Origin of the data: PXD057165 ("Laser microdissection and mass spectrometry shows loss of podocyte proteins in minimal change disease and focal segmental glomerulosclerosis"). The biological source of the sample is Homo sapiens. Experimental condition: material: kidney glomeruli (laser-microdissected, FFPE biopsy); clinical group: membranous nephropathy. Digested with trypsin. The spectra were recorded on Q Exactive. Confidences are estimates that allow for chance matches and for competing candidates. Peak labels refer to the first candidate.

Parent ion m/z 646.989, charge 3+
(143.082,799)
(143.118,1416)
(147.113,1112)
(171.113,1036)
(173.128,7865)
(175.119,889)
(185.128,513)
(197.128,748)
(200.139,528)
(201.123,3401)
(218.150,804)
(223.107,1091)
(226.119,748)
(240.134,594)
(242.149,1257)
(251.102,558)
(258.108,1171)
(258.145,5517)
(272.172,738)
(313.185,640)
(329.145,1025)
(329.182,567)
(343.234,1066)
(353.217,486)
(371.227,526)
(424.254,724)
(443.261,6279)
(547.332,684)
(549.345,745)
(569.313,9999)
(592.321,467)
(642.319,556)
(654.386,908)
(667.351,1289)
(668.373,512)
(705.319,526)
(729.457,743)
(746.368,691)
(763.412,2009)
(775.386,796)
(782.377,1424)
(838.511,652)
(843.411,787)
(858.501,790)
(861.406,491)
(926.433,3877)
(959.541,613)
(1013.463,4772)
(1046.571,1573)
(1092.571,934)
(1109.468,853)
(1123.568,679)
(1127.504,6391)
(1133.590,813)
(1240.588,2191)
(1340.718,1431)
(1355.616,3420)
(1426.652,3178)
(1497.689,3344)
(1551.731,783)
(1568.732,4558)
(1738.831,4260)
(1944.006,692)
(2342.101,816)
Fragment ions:
* 143.082 = int(AA)
* 143.118 = int(LG-CO)
* 147.113 = y1
* 171.113 = int(LG)
* 173.128 = a2
* 185.128 = int(LA)
* 200.139 = y2-H2O
* 201.123 = b2
* 218.150 = y2
* 226.119 = int(PQ)
* 240.134 = b3-H2O
* 242.149 = int(GLA)
* 258.108 = int(AAD)
* 258.145 = b3
* 313.185 = int(GLAA)
* 329.145 = int(AAAD)
* 329.182 = y3-NH3
* 343.234 = a4
* 353.217 = b4-H2O
* 371.227 = b4
* 424.254 = b5-H2O
* 443.261 = y4
* 667.351 = y6
* 705.319 = y14-NH3^2+
* 782.377 = y7
* 861.406 = b18^2+
* 926.433 = y9
* 1013.463 = y10
* 1127.504 = y11
* 1240.588 = y12
* 1355.616 = y13
* 1426.652 = y14
* 1497.689 = y15
* 1568.732 = y16
* 1738.831 = y18
Interpretation: SLGLAAADLNSGSDSHPQAK
Probability: 99%
PTMs: none
Molecular formula: C80H131N25O31
Theoretical neutral mass: 1937.9443 Da
Share of listed intensity explained: 70%
Bond coverage: 15 of 19
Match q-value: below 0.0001
Protein: Dendrin (DDN, O94850)
Protein positions: 317-336
Residues the ladder does not order: S1-L2, G12-S13, S15-H16, P17-Q18